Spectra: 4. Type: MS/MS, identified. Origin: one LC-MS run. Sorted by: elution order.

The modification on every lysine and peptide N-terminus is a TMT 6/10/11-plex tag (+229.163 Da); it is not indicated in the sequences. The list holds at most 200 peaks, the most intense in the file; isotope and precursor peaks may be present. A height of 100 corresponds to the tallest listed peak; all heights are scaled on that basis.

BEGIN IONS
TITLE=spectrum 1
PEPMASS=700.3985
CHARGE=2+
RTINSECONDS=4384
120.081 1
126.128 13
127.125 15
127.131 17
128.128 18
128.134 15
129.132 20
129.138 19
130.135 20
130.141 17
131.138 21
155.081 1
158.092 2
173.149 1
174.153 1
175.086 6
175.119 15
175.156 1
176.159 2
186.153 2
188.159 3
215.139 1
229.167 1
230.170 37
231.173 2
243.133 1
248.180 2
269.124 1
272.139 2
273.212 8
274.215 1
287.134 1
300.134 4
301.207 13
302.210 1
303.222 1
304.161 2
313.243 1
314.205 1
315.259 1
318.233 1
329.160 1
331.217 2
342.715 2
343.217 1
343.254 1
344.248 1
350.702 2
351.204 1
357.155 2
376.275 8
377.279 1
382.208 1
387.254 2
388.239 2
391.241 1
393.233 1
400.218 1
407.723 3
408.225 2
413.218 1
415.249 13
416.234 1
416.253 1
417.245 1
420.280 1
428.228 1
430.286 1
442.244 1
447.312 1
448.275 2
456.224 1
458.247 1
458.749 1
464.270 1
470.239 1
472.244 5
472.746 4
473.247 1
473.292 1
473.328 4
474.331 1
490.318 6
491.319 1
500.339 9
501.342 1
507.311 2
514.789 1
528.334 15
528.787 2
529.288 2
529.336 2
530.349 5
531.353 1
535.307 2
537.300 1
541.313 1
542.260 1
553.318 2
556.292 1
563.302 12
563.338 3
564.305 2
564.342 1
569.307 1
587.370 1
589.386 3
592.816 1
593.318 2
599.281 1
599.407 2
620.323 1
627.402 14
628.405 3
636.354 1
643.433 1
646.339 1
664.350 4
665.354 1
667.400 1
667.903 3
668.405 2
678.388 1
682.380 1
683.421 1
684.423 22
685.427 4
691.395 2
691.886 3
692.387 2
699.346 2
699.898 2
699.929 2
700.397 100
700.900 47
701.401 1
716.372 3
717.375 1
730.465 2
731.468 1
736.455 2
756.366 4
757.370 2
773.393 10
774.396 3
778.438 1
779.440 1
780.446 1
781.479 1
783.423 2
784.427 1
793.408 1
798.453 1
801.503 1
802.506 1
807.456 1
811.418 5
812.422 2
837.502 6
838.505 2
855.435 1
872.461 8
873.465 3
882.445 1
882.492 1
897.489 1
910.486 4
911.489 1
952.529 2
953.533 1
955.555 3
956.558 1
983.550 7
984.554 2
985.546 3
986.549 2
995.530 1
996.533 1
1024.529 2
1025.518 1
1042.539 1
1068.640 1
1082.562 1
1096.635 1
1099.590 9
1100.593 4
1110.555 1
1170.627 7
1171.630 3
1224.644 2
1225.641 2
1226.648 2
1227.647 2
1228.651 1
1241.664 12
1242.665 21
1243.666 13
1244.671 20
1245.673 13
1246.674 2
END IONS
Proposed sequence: AFDTFVNK (confidence 0.90)
Modifications: only the fixed ones | Chemical formula: C60[13C]8H104N12[15N]2O17 | Calculated monoisotopic mass: 1398.7913 Da | Explained intensity: 38% | Stretches of unproven order: none
Explained peaks:
m/z 120.081: imm F
m/z 126.128: reporter
m/z 127.125: reporter
m/z 127.131: reporter
m/z 128.128: reporter
m/z 128.134: reporter
m/z 129.132: reporter
m/z 129.138: reporter
m/z 130.135: reporter
m/z 130.141: reporter
m/z 131.138: reporter
m/z 230.170: intact tag
m/z 231.173: intact tag M+1
m/z 273.212: a1
m/z 274.215: a1 M+1
m/z 301.207: b1
m/z 302.210: b1 M+1
m/z 376.275: y1
m/z 377.279: y1 M+1
m/z 420.280: a2
m/z 448.275: b2
m/z 473.292: y2-NH3
m/z 490.318: y2
m/z 491.319: y2 M+1
m/z 535.307: a3
m/z 563.302: b3
m/z 564.305: b3 M+1
m/z 589.386: y3
m/z 636.354: a4
m/z 646.339: b4-H2O
m/z 664.350: b4
m/z 665.354: b4 M+1
m/z 691.395: p-H2O++
m/z 691.886: p-NH3++
m/z 692.387: p-NH3++ M+1
m/z 736.455: y4
m/z 783.423: a5
m/z 784.427: a5 M+1
m/z 793.408: b5-H2O
m/z 811.418: b5
m/z 812.422: b5 M+1
m/z 837.502: y5
m/z 838.505: y5 M+1
m/z 882.492: a6
m/z 910.486: b6
m/z 911.489: b6 M+1
m/z 952.529: y6
m/z 953.533: y6 M+1
m/z 996.533: a7
m/z 1024.529: b7
m/z 1082.562: y7-NH3
m/z 1099.590: y7
m/z 1100.593: y7 M+1

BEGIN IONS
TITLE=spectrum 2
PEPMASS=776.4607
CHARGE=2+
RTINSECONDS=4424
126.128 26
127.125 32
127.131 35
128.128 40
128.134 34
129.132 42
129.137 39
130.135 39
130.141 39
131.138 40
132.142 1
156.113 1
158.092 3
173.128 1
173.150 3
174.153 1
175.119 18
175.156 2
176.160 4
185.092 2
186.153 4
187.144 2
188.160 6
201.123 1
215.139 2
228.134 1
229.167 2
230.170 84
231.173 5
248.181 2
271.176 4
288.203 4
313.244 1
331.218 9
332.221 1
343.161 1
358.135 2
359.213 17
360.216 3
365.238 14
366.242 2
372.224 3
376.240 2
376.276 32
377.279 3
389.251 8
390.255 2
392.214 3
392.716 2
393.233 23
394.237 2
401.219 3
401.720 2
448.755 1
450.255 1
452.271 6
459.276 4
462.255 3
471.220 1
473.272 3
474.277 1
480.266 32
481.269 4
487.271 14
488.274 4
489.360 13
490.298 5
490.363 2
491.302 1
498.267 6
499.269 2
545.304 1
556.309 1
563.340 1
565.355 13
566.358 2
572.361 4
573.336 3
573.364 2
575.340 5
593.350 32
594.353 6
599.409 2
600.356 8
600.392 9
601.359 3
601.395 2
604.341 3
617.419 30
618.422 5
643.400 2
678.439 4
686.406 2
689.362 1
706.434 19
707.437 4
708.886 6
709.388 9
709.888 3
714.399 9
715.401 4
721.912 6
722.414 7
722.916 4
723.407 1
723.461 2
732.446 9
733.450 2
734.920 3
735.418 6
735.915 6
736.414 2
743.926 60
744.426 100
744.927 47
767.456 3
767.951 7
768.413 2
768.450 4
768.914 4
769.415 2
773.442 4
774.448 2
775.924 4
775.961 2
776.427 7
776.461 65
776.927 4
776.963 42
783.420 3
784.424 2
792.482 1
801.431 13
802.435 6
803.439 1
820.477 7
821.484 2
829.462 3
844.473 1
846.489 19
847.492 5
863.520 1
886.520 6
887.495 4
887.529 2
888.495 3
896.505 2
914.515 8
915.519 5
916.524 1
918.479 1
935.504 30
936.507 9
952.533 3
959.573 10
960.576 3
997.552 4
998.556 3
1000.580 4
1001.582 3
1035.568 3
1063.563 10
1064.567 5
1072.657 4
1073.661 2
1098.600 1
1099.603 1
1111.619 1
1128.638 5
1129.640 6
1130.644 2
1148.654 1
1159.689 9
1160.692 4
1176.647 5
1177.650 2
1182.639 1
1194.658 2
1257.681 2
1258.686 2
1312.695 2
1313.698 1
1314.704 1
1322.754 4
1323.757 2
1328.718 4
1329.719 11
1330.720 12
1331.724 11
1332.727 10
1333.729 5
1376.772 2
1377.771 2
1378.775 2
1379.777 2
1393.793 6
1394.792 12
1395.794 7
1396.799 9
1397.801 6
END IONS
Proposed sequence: YSLINDQLK (confidence 0.99)
Modifications: only the fixed ones | Chemical formula: C65[13C]8H120N14[15N]2O20 | Calculated monoisotopic mass: 1550.9074 Da | Explained intensity: 58% | Stretches of unproven order: none
Explained peaks:
m/z 126.128: reporter
m/z 127.125: reporter
m/z 127.131: reporter
m/z 128.128: reporter
m/z 128.134: reporter
m/z 129.132: reporter
m/z 129.137: reporter
m/z 130.135: reporter
m/z 130.141: reporter
m/z 131.138: reporter
m/z 132.142: reporter M+1
m/z 230.170: intact tag
m/z 231.173: intact tag M+1
m/z 343.161: internal IND
m/z 358.135: internal NDQ
m/z 365.238: a1
m/z 366.242: a1 M+1
m/z 376.276: y1
m/z 377.279: y1 M+1
m/z 393.233: b1
m/z 394.237: b1 M+1
m/z 452.271: a2
m/z 462.255: b2-H2O
m/z 471.220: internal INDQ
m/z 480.266: b2
m/z 481.269: b2 M+1
m/z 489.360: y2
m/z 490.363: y2 M+1
m/z 565.355: a3
m/z 566.358: a3 M+1
m/z 575.340: b3-H2O
m/z 593.350: b3
m/z 594.353: b3 M+1
m/z 599.409: y3-H2O
m/z 600.392: y3-NH3
m/z 601.395: y3-NH3 M+1
m/z 617.419: y3
m/z 618.422: y3 M+1
m/z 678.439: a4
m/z 706.434: b4
m/z 707.437: b4 M+1
m/z 732.446: y4
m/z 733.450: y4 M+1
m/z 767.456: p-H2O++
m/z 767.951: p-NH3++
m/z 768.450: p-NH3++ M+1
m/z 776.461: p++
m/z 776.963: p++ M+1
m/z 792.482: a5
m/z 820.477: b5
m/z 821.484: b5 M+1
m/z 829.462: y5-NH3
m/z 846.489: y5
m/z 847.492: y5 M+1
m/z 918.479: b6-NH3
m/z 935.504: b6
m/z 936.507: b6 M+1
m/z 959.573: y6
m/z 960.576: y6 M+1
m/z 1035.568: a7
m/z 1063.563: b7
m/z 1064.567: b7 M+1
m/z 1072.657: y7
m/z 1073.661: y7 M+1
m/z 1148.654: a8
m/z 1159.689: y8
m/z 1160.692: y8 M+1
m/z 1176.647: b8
m/z 1177.650: b8 M+1
Probable co-eluting peptide: EQLNSLM(+15.99)TTLR [z=2] - y1 175.119, y2 288.203, y3 389.251, b2 487.271, y4 490.298, b3 600.356, b4 714.399, b5 801.431, b6 914.515

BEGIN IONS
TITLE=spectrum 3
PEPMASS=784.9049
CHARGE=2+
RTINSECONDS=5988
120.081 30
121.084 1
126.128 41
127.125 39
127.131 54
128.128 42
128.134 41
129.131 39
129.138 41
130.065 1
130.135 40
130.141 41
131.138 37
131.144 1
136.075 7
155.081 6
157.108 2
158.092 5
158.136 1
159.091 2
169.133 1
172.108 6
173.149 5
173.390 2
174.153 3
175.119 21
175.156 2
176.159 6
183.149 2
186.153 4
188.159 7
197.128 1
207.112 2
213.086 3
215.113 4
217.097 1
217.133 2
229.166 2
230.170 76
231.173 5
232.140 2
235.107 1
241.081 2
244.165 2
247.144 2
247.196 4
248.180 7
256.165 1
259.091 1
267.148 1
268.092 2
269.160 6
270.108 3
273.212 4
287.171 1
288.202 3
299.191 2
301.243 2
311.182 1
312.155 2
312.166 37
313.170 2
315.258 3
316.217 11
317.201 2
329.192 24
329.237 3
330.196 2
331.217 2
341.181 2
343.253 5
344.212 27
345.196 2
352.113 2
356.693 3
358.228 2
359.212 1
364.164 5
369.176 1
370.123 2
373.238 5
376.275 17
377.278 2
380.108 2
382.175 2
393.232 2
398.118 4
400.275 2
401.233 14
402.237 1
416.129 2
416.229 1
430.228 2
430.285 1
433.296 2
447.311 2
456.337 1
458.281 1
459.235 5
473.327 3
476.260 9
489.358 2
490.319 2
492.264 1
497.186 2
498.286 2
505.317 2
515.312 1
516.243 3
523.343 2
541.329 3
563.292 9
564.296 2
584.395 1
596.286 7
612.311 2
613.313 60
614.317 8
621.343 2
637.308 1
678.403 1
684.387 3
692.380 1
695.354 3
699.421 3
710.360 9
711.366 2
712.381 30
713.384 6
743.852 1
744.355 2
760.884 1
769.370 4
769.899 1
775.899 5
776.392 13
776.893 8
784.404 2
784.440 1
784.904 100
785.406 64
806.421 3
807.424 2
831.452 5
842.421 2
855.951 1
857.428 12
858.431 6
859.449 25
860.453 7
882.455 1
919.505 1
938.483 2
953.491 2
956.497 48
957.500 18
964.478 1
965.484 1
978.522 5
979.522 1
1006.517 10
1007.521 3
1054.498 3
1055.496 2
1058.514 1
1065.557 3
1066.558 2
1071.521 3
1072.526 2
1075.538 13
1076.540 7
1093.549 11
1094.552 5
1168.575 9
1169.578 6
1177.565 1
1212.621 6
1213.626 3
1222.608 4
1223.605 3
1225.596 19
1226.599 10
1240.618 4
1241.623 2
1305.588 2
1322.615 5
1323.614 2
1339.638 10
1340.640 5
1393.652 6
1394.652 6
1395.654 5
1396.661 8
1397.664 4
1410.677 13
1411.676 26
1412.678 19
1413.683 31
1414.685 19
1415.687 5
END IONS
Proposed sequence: NGPDVFFSFPGR (confidence 0.99)
Modifications: only the fixed ones | Chemical formula: C71[13C]4H106N17[15N]O19 | Calculated monoisotopic mass: 1567.7986 Da | Explained intensity: 77% | Stretches of unproven order: none
Explained peaks:
m/z 120.081: imm F
m/z 121.084: imm F M+1
m/z 126.128: reporter
m/z 127.125: reporter
m/z 127.131: reporter
m/z 128.128: reporter
m/z 128.134: reporter
m/z 129.131: reporter
m/z 129.138: reporter
m/z 130.135: reporter
m/z 130.141: reporter
m/z 131.138: reporter
m/z 131.144: reporter
m/z 155.081: internal GP
m/z 157.108: y1-H2O
m/z 158.092: y1-NH3
m/z 175.119: y1
m/z 207.112: internal FS-CO
m/z 213.086: internal PD
m/z 215.113: y2-NH3
m/z 217.097: internal FS-H2O
m/z 230.170: intact tag
m/z 231.173: intact tag M+1
m/z 232.140: y2
m/z 235.107: internal FS
m/z 247.144: internal VF
m/z 270.108: internal GPD
m/z 311.182: y3-H2O
m/z 312.155: internal PDV
m/z 312.166: y3-NH3
m/z 313.170: y3-NH3 M+1
m/z 316.217: a1
m/z 329.192: y3
m/z 330.196: y3 M+1
m/z 344.212: b1
m/z 364.164: internal FFS-H2O
m/z 369.176: internal GPDV
m/z 373.238: a2
m/z 382.175: internal FFS
m/z 401.233: b2
m/z 402.237: b2 M+1
m/z 459.235: y4-NH3
m/z 476.260: y4
m/z 498.286: b3
m/z 563.292: y5
m/z 564.296: y5 M+1
m/z 596.286: b4-NH3
m/z 613.313: b4
m/z 614.317: b4 M+1
m/z 684.387: a5
m/z 695.354: b5-NH3
m/z 710.360: y6
m/z 711.366: y6 M+1
m/z 712.381: b5
m/z 713.384: b5 M+1
m/z 775.899: p-H2O++
m/z 776.392: p-NH3++
m/z 776.893: p-NH3++ M+1
m/z 784.904: p++
m/z 785.406: p++ M+1
m/z 831.452: a6
m/z 842.421: b6-NH3
m/z 857.428: y7
m/z 858.431: y7 M+1
m/z 859.449: b6
m/z 860.453: b6 M+1
m/z 938.483: y8-H2O
m/z 956.497: y8
m/z 957.500: y8 M+1
m/z 978.522: a7
m/z 979.522: a7 M+1
m/z 1006.517: b7
m/z 1007.521: b7 M+1
m/z 1054.498: y9-NH3
m/z 1055.496: y9-NH3 M+1
m/z 1065.557: a8
m/z 1066.558: a8 M+1
m/z 1071.521: y9
m/z 1072.526: y9 M+1
m/z 1075.538: b8-H2O
m/z 1076.540: b8-H2O M+1
m/z 1093.549: b8
m/z 1094.552: b8 M+1
m/z 1168.575: y10
m/z 1169.578: y10 M+1
m/z 1212.621: a9
m/z 1213.626: a9 M+1
m/z 1222.608: b9-H2O
m/z 1223.605: b9-H2O M+1
m/z 1225.596: y11
m/z 1226.599: y11 M+1
m/z 1240.618: b9
m/z 1241.623: b9 M+1

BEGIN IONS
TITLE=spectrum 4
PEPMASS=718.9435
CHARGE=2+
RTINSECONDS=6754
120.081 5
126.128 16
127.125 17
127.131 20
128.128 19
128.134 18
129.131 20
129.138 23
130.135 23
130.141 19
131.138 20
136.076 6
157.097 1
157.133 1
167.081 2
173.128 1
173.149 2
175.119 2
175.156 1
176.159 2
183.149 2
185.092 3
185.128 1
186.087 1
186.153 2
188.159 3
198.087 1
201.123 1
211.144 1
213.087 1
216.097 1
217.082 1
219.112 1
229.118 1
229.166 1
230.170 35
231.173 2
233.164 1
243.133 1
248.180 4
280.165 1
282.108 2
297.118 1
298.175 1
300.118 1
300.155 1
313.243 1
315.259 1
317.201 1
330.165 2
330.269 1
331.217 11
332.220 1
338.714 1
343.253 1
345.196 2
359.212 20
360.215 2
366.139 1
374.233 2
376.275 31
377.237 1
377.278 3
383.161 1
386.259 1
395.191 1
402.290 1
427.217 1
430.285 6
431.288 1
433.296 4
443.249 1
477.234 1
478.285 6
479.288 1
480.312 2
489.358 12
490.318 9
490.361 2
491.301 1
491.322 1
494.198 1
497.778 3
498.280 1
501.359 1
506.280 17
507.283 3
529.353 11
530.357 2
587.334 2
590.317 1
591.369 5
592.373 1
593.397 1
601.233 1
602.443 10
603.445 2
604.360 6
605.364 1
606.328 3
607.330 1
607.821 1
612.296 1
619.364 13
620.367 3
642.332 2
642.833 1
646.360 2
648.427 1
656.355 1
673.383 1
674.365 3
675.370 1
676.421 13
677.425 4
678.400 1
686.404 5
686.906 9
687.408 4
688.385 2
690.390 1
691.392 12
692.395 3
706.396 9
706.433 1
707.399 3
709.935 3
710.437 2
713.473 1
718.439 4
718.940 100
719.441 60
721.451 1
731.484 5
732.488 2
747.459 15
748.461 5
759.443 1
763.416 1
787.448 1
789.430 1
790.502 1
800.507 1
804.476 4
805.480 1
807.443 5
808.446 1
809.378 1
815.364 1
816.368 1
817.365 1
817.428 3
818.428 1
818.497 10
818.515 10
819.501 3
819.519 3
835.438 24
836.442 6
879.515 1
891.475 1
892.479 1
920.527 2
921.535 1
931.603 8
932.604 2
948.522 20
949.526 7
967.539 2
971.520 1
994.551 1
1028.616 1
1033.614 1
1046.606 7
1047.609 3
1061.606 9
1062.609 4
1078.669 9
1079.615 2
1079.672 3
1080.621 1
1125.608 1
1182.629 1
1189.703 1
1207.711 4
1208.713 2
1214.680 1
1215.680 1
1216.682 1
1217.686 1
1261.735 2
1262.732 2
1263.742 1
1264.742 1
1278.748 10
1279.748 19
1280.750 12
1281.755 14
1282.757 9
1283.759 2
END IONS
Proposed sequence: EFLSELIK (confidence 0.99)
Modifications: only the fixed ones | Chemical formula: C62[13C]8H115N11[15N]2O18 | Calculated monoisotopic mass: 1435.8692 Da | Explained intensity: 67% | Source protein: Ubiquitin-protein ligase E3C (Dmel\CG3356, Q9W196) | Species: Drosophila melanogaster | Stretches of unproven order: none
Explained peaks:
m/z 120.081: imm F
m/z 126.128: reporter
m/z 127.125: reporter
m/z 127.131: reporter
m/z 128.128: reporter
m/z 128.134: reporter
m/z 129.131: reporter
m/z 129.138: reporter
m/z 130.135: reporter
m/z 130.141: reporter
m/z 131.138: reporter
m/z 173.128: internal LS-CO
m/z 201.123: internal LS
m/z 217.082: internal SE
m/z 230.170: intact tag
m/z 231.173: intact tag M+1
m/z 243.133: internal EL
m/z 330.165: internal LSE
m/z 331.217: a1
m/z 332.220: a1 M+1
m/z 359.212: b1
m/z 360.215: b1 M+1
m/z 376.275: y1
m/z 377.278: y1 M+1
m/z 443.249: internal LSEL
m/z 477.234: internal FLSE
m/z 478.285: a2
m/z 479.288: a2 M+1
m/z 489.358: y2
m/z 490.361: y2 M+1
m/z 506.280: b2
m/z 507.283: b2 M+1
m/z 591.369: a3
m/z 592.373: a3 M+1
m/z 602.443: y3
m/z 603.445: y3 M+1
m/z 619.364: b3
m/z 620.367: b3 M+1
m/z 678.400: a4
m/z 688.385: b4-H2O
m/z 706.396: b4
m/z 707.399: b4 M+1
m/z 709.935: p-H2O++
m/z 710.437: p-H2O++ M+1
m/z 713.473: y4-H2O
m/z 718.940: p++
m/z 719.441: p++ M+1
m/z 731.484: y4
m/z 732.488: y4 M+1
m/z 800.507: y5-H2O
m/z 807.443: a5
m/z 808.446: a5 M+1
m/z 817.428: b5-H2O
m/z 818.428: b5-H2O M+1
m/z 818.515: y5
m/z 819.519: y5 M+1
m/z 835.438: b5
m/z 836.442: b5 M+1
m/z 920.527: a6
m/z 921.535: a6 M+1
m/z 931.603: y6
m/z 932.604: y6 M+1
m/z 948.522: b6
m/z 949.526: b6 M+1
m/z 1033.614: a7
m/z 1061.606: b7
m/z 1062.609: b7 M+1
m/z 1078.669: y7
m/z 1079.672: y7 M+1

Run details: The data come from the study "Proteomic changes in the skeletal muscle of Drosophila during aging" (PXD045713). Taxonomy: Drosophila melanogaster. Digested with trypsin. Spectra were recorded on Orbitrap Fusion using HCD fragmentation.